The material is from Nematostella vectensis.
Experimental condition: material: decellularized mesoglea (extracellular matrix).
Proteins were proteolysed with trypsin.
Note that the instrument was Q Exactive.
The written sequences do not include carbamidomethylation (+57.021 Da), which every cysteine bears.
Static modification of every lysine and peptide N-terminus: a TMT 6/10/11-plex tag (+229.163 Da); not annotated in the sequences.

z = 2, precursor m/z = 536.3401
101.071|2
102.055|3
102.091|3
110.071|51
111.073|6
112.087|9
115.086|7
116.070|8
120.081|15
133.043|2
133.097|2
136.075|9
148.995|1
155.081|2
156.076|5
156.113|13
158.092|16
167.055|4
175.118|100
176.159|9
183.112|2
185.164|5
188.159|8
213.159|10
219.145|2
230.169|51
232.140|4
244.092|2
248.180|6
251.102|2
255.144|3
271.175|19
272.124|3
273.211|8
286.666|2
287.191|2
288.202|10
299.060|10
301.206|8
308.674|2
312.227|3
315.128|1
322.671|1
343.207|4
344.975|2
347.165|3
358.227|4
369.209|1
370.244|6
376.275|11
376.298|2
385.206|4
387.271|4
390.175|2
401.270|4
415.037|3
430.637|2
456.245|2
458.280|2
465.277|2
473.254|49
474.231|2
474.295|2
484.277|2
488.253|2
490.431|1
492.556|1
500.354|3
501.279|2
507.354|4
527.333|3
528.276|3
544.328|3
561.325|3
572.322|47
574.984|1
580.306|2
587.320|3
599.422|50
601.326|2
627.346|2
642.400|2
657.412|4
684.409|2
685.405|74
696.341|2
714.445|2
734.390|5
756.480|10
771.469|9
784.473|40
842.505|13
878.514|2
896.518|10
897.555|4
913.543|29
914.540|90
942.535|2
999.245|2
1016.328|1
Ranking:
1. AGDVLVIR [99%]
Mods: only the fixed ones; Calculated mass: 1070.6651 Da; Precursor error: +0.5 ppm; Bond coverage: 7 of 7; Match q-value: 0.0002; Protein: dihydroxy-acid dehydratase (NEMVEDRAFT_v1g239399, A7RMM9); Location: 429-436
Matched peaks:
- imm. R-NH3, 112.087
- y1-NH3, 158.092
- y1, 175.118
- int VL-CO, 185.164
- int VL, 213.159
- cleaved tag, 230.169
- y2-NH3, 271.175
- int GDV, 272.124
- a1, 273.211
- y2, 288.202
- b1, 301.206
- int VLV, 312.227
- b2, 358.227
- y3-NH3, 370.244
- int GDVL, 385.206
- y3, 387.271
- b3, 473.254
- y4, 500.354
- prec-H2O++, 527.333
- a4, 544.328
- b4, 572.322
- y5, 599.422
- a5, 657.412
- b5, 685.405
- y6, 714.445
- a6, 756.480
- y7, 771.469
- b6, 784.473
- b7, 897.555